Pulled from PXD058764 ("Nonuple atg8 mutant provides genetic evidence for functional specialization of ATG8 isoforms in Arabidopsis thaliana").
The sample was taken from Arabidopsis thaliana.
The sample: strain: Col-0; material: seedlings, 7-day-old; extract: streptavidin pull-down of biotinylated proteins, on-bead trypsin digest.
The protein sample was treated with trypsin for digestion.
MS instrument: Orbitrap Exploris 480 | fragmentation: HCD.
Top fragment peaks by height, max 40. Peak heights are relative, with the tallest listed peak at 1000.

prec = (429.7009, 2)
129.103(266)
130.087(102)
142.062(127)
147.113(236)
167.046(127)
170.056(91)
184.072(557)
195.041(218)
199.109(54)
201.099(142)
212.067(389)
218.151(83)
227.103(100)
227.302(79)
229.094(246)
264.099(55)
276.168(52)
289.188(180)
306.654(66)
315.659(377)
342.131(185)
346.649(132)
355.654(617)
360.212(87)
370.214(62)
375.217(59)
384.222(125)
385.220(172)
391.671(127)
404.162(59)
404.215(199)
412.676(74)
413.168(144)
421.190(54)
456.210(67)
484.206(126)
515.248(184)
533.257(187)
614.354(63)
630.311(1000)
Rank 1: NNPEDAAK [near certain]
PTMs: none
Chemical formula: C34H55N11O15
Precursor error: -0.8 ppm
Explained intensity: 59%
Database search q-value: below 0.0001
Residues the ladder does not order: none
Annotated peaks:
129.103(266) [y1-H2O]
130.087(102) [y1-NH3]
142.062(127) [?]
147.113(236) [y1]
167.046(127) [?]
170.056(91) [?]
184.072(557) [?]
195.041(218) [?]
199.109(54) [PE-CO internal]
201.099(142) [a2]
212.067(389) [b2-NH3]
218.151(83) [y2]
227.103(100) [PE internal]
227.302(79) [?]
229.094(246) [b2]
264.099(55) [?]
276.168(52) [?]
289.188(180) [y3]
306.654(66) [y6-H2O++]
315.659(377) [y6++]
342.131(185) [PED internal]
346.649(132) [?]
355.654(617) [?]
360.212(87) [?]
370.214(62) [?]
375.217(59) [?]
384.222(125) [?]
385.220(172) [?]
391.671(127) [?]
404.162(59) [?]
404.215(199) [y4]
412.676(74) [?]
413.168(144) [PEDA internal]
421.190(54) [precursor-NH3++]
456.210(67) [?]
484.206(126) [PEDAA internal]
515.248(184) [y5-H2O]
533.257(187) [y5]
614.354(63) [?]
630.311(1000) [y6]